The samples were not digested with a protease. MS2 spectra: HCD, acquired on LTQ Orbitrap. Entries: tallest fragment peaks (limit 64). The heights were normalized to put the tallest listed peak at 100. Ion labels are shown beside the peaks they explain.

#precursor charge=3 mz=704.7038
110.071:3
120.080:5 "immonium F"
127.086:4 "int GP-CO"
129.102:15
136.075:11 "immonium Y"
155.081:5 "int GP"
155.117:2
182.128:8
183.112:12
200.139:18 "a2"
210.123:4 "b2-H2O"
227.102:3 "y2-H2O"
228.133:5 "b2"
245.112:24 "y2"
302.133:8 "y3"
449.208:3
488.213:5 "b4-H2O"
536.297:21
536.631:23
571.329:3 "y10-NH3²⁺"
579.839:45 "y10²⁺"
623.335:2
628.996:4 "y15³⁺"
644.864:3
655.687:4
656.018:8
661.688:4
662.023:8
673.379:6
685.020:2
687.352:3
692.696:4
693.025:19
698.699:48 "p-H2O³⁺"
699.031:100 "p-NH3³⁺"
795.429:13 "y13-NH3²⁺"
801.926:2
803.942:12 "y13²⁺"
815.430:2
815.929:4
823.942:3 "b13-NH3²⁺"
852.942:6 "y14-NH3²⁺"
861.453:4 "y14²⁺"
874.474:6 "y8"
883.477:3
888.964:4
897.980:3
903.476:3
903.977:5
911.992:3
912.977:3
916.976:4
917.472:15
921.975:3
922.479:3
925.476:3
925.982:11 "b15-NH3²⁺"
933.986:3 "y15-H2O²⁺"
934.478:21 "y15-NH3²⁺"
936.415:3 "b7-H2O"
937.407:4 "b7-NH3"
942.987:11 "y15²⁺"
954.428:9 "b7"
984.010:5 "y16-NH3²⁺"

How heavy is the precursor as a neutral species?
2111.090 Da, the result of (m/z minus 1.00728) times 3.

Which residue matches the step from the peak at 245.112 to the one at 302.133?
A residue mass of 57.021, that of glycine (G), matches the observed gap of 57.021.

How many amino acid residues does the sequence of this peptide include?
17 amino acid residues.

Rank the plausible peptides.
  QVYDYREKRARVVFGPE	confident, 99%